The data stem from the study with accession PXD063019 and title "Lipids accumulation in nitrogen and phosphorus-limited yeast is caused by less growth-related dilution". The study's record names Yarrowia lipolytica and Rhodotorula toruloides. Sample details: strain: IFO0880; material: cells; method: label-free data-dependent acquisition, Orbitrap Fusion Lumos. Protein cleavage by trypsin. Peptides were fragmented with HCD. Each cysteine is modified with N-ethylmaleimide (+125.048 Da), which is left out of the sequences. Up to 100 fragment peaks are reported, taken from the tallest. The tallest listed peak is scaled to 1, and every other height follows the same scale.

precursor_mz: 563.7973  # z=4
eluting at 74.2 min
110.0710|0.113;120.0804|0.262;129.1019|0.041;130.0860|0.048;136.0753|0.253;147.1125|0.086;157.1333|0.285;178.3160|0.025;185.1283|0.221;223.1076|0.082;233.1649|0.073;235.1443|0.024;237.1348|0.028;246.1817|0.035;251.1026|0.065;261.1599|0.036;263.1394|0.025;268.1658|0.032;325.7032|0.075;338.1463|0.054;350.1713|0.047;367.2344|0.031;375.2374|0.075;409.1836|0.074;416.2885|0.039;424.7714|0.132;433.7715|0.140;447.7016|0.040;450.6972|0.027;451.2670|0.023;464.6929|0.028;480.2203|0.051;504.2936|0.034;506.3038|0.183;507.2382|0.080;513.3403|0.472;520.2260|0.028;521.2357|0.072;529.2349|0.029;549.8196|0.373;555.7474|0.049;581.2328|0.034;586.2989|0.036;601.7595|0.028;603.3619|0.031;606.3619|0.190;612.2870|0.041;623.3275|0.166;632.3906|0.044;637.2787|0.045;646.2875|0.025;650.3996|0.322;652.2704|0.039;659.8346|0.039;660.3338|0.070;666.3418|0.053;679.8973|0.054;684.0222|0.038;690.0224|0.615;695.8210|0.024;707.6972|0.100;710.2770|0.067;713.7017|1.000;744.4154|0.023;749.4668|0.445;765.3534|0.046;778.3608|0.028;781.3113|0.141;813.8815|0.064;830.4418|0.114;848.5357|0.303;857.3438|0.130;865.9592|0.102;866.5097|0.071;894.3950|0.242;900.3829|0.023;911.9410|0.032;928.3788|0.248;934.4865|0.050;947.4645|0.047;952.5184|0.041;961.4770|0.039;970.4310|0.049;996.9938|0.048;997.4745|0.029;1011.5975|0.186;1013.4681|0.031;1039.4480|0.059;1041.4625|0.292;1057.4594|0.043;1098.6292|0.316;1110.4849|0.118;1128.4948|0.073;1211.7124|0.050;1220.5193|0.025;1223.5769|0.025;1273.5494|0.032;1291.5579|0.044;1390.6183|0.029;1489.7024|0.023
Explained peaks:
147.1125	y1 +K
246.1817	y2 +V
416.2885	y4 +GL
513.3403	y5 +P
650.3996	y6 +H
325.7032	y6^2+
749.4668	y7 +V
375.2374	y7^2+
848.5357	y8 +V
424.7714	y8^2+
1011.5975	y9 +Y
506.3038	y9^2+
1098.6292	y10 +S
549.8196	y10^2+
1211.7124	y11 +L
606.3619	y11^2+
679.8973	y12^2+ +F
744.4154	y13^2+ +E
830.4418	y15^2+ +GD
865.9592	y16^2+ +A
934.4865	y17^2+ +H
623.3275	y17^3+
666.3418	y18^3+ +E
690.0224	y19^3+ +A
713.7017	y20^3+ +A
185.1283	b2 +IA
765.3534	b8
894.3950	b9 +E
447.7016	b9^2+
1041.4625	b10 +F
521.2357	b10^2+
947.4645	b18^2+
129.1019	y1-18
130.0860	y1-17
1223.5769	b12-18
612.2870	b12-18^2+
157.1333	a2
1013.4681	a10
223.1076	internal SY-28
233.1649	internal FL-28
235.1443	internal YV-28
237.1348	internal VH
251.1026	internal SY
261.1599	internal FL
263.1394	internal YV
268.1658	internal PGL
338.1463	internal AEH
350.1713	internal SYV
367.2344	internal PGLV
409.1836	internal AAEH
110.0710	H immonium
120.0804	F immonium
136.0753	Y immonium
Assignment: IAAEHAGDEFLSYVVHPGLVK
Assignment confidence: 0.99
Modifications: none | Chemical formula: C104H158N26O30 | Calculated monoisotopic mass: 2251.1637 Da | Error: -1.6 ppm | Share of listed intensity explained: 76% | Bond coverage: 19 of 20 | Protein: Aflatoxin biosynthesis ketoreductase nor-1 (FGENESH: predicted gene_1.47, A0A0K3CAK8) | Position in protein: 174-194 | Protein's organism: Rhodotorula toruloides | Residues the ladder does not order: G7-D8